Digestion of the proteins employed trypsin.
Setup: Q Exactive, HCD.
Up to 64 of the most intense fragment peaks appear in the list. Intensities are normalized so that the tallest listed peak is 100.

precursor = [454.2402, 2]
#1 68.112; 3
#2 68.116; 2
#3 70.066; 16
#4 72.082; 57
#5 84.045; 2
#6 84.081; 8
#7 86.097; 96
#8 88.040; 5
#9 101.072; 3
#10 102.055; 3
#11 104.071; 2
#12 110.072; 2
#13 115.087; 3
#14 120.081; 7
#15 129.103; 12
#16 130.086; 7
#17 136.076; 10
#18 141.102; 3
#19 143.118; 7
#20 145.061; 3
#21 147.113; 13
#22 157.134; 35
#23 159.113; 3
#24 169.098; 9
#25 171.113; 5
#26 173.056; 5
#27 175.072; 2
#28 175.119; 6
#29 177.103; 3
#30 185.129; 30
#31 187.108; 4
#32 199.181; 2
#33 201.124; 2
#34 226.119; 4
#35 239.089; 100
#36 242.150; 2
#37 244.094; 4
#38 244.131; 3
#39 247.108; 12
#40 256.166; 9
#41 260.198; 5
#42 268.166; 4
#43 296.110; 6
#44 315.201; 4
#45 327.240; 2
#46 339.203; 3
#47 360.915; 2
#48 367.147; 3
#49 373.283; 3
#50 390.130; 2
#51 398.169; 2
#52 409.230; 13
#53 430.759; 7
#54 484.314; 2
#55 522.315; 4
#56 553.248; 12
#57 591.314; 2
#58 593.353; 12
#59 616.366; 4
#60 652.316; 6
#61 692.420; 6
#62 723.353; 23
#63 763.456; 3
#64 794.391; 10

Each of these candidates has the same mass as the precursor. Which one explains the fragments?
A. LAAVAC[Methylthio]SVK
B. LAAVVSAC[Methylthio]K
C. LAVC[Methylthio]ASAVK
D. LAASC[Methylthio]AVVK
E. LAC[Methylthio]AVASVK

The answer is LAAVVSAC[Methylthio]K, option B. A count of matched b and y ions gives 7 for A, 9 for B, 4 for C, 6 for D and 4 for E.

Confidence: 99%
Assigned peaks: y1 = 147.11; y2 = 296.11; y3 = 367.15; y5 = 553.25; y6 = 652.32; y7 = 723.35; y8 = 794.39; b2 = 185.13; b3 = 256.17; y1-H2O = 129.10; y1-NH3 = 130.09; a2 = 157.13; int AV-CO = 143.12; int VS-CO = 159.11; int VS-H2O = 169.10; int AV = 171.11; int VS = 187.11; int AAV = 242.15; V immonium = 72.08; K-NH3 immonium = 84.08; L/I immonium = 86.10